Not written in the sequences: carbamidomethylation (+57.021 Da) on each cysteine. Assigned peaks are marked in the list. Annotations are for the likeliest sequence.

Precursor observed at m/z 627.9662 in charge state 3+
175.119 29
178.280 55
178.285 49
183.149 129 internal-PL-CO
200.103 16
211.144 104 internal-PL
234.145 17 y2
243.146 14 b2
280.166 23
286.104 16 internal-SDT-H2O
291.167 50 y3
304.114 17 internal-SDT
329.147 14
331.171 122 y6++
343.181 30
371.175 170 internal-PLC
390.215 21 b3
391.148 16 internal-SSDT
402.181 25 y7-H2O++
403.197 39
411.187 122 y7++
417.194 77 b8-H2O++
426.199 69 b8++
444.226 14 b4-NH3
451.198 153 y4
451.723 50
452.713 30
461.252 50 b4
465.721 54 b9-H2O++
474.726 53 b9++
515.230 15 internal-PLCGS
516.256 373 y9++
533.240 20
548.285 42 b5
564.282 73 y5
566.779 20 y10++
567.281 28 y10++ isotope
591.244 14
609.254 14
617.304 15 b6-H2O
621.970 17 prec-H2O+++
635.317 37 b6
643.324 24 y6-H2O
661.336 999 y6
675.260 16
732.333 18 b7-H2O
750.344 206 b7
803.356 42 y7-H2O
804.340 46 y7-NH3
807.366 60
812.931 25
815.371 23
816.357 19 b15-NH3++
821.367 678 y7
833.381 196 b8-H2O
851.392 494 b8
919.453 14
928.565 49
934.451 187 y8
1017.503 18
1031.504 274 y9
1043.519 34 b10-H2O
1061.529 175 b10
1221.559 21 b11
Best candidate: KNFASSDTPLCPLCGSK 0.99
Mods: only the fixed ones
Calculated mass: 1880.8761 Da
Backbone bonds with an ion: 14 of 16
Precursor neutral mass: 1880.877 Da
Order not fixed by the main ion series: K1-N2, S16-K17

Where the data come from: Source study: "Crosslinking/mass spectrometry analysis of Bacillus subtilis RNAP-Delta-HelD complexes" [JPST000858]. Crosslinking mass spectrometry was used to probe how binding of the delta subunit and HelD reshapes Bacillus subtilis RNA polymerase. RNAP purified from a helD/rpoE deletion strain was assembled alone, with delta, with HelD, or with both. Each complex was crosslinked with sulfo-SDA and analysed unfractionated and as size-exclusion fractions enriched for crosslinked peptides. Sample details: organism: Bacillus subtilis; material: purified RNA polymerase complex; genotype: RNAP from helD and rpoE (delta) deletion strain; treatment: delta added; extract: SEC-enriched crosslinked peptides; fraction: SEC fraction 9. Proteins were digested with trypsin. The instrument used was Orbitrap Fusion Lumos.